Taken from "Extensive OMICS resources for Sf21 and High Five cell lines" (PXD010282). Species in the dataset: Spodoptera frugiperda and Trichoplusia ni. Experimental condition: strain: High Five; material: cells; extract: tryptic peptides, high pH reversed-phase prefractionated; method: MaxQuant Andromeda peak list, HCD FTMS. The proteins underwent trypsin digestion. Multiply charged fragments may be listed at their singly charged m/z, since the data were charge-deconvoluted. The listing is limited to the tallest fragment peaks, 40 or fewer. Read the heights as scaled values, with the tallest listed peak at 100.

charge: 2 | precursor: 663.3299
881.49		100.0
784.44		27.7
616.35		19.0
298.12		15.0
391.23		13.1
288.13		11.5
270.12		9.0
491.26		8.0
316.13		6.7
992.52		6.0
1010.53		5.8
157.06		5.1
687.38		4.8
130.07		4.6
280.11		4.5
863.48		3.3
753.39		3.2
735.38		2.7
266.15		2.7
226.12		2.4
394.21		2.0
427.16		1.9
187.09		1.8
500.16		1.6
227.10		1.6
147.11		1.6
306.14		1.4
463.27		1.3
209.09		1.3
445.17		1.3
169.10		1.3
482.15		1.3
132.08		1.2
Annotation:
  147.11 y1
  391.23 y3
  616.35 y5
  687.38 y6
  784.44 y7
  881.49 y8
  1010.53 y9
  316.13 b2
  445.17 b3
  992.52 y9-H2O
  298.12 b2-H2O
  427.16 b3-H2O
  288.13 a2
  169.10 internal-PA
  209.09 internal-EP-H2O
  226.12 internal-PQ
  227.10 internal-EP
  266.15 internal-PPA
  394.21 internal-PAPQ
  491.26 internal-PPAPQ
Proposed sequence: EWEPPAPQPFK (0.99)
Formula: C64H88N14O17 | Theoretical neutral mass: 1324.6452 Da | Precursor mass error: +0.0 ppm | Share of listed intensity explained: 85% | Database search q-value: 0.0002 | Observed mass: 1324.645 Da | Residues whose order the peaks leave open: E1-W2, P7-Q8, P9-F10